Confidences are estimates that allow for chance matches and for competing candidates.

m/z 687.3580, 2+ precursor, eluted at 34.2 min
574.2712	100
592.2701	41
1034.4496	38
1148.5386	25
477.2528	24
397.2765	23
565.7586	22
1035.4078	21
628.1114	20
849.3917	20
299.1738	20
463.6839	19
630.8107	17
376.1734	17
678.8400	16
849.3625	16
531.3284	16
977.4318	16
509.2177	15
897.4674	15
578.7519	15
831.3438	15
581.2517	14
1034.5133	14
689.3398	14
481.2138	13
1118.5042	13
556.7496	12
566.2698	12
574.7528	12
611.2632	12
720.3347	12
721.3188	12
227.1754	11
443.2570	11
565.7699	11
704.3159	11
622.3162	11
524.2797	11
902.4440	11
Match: IILGQEQDS[-18.0106]FGGK
Match confidence: leaning
Observed mass: 1372.701 Da
Fragment annotation: 477.2528 y5 | 592.2701 y6 +D | 720.3347 y7 +Q | 849.3625 y8 +E | 977.4318 y9 +Q | 1034.4496 y10 +G | 574.2712 y11++ +L | 630.8107 y12++ +I | 227.1754 b2 +II | 397.2765 b4 +LG | 897.4674 b8 | 509.2177 y10-NH3++ | 565.7586 y11-NH3++ | 678.8400 precursor-NH3++

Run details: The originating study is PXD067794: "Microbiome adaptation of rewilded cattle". The analysed material came from Bos taurus. The sample: material: feces; setting: rewilded free-ranging herd, forest and coastal foraging; extract: microbial cell protein, in-gel tryptic digest. The enzyme used for digestion was trypsin. Recorded on timsTOF Pro.